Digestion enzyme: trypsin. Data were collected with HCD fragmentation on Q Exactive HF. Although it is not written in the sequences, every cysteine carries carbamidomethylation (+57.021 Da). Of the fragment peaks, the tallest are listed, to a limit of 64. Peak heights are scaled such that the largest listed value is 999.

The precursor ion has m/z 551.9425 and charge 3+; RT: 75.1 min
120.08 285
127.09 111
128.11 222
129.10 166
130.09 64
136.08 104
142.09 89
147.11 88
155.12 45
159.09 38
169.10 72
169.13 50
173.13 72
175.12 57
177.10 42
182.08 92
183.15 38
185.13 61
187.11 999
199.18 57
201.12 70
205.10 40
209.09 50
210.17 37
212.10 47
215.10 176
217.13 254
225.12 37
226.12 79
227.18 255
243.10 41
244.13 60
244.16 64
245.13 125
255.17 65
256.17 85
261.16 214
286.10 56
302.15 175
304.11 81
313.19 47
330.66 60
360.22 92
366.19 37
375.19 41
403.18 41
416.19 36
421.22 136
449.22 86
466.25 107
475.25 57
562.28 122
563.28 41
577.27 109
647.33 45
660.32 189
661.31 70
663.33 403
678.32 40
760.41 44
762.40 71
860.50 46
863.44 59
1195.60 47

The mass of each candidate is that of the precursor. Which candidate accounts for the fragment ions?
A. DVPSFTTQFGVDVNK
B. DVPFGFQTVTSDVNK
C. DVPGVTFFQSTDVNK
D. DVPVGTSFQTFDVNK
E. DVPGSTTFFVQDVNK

It's B: DVPFGFQTVTSDVNK.

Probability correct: 99%
Fragment annotation: y1 +K (147.11), y2 +N (261.16), y3 +V (360.22), y4 +D (475.25), y5 +S (562.28), y6 +T (663.33), y7 +V (762.40), y11 (1195.60), b2 +DV (215.10), y1-H2O (129.10), y1-NH3 (130.09), y2-NH3 (244.13), a2 (187.11), int. TV-CO (173.13), int. FG-CO (177.10), int. TV (201.12), int. FG (205.10), int. PF-CO (217.13), int. PF (245.13), int. TSD-H2O (286.10), int. PFG (302.15), int. TSD (304.11), int. VTSD (403.18), int. PFGF (449.22), int. PFGFQ (577.27), int. PFGFQT (678.32), F immonium (120.08)